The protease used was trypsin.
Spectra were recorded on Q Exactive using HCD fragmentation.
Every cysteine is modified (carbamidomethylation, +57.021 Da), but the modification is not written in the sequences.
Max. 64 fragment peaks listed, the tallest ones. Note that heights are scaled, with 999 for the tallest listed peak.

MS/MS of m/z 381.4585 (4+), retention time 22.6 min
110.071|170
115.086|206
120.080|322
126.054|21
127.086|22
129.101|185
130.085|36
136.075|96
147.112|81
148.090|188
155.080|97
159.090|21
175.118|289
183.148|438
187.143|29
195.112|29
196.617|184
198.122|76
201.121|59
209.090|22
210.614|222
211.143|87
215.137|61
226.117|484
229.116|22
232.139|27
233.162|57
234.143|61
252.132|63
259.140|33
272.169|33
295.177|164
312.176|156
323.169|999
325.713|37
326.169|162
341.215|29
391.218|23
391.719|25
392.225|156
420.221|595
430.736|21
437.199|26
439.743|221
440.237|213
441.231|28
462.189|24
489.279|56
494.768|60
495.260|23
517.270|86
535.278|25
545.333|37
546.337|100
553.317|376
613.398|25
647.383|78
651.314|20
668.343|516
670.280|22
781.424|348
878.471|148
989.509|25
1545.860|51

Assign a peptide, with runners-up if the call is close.
PGAPPPQPLDLQHR, probability 0.99

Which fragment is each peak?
{"H immonium": 110.071, "a2": 127.086, "b2": 155.080, "y1": 175.118, "internal-PL-CO": 183.148, "internal-PP": 195.112, "a3": 198.122, "internal-LD-CO": 201.121, "internal-PL": 211.143, "b3": 226.117, "internal-LD": 229.116, "a4": 295.177, "y2": 312.176, "b4": 323.169, "internal-PLD": 326.169, "y6^2+": 391.218, "a5": 392.225, "b5": 420.221, "y7-H2O^2+": 430.736, "y7^2+": 439.743, "y3": 440.237, "a6": 489.279, "y8-H2O^2+": 494.768, "y8-NH3^2+": 495.260, "b6": 517.270, "y4": 553.317, "y5-NH3": 651.314, "y5": 668.343, "y6": 781.424, "y7": 878.471, "y8-NH3": 989.509}

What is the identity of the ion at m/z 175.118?
The ion at m/z 175.118 is y1, corresponding to the last residue (R), charge 1+.

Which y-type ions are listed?
y1, y2, y3, y4, y5, y6 and y7.

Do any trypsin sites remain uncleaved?
None present.